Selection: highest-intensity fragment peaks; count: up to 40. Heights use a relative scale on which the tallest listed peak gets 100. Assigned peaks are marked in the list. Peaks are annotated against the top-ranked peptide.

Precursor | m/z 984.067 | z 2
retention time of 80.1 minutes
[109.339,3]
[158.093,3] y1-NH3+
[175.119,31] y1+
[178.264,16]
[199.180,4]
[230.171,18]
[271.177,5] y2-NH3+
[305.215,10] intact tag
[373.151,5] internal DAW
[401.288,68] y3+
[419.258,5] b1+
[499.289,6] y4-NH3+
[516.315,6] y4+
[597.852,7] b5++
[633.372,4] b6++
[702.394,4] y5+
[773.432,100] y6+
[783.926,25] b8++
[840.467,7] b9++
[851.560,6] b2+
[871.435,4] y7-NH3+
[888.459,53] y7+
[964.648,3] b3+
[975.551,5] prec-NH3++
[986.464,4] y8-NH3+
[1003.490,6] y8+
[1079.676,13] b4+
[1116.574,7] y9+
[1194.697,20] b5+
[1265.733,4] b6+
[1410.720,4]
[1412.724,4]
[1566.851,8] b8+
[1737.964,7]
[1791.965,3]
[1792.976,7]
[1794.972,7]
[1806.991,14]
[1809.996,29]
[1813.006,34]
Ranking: {"(tmtpro)-NK(tmtpro)LDDAWDLLR": 0.99}
Elemental formula: C76[13C]14H145N19[15N]4O25
Calculated monoisotopic mass: 1966.1133 Da
Bonds covered: 10 of 10
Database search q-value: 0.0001
Source protein: Laminin subunit alpha-2 (Lama2, Q60675)
Organism: Mus musculus

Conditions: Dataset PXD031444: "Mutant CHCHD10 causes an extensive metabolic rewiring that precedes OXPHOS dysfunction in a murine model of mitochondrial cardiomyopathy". This sample is of Mus musculus origin. Experimental condition: material: heart. Cleavage enzyme: trypsin. These are HCD spectra acquired on Orbitrap Fusion Lumos.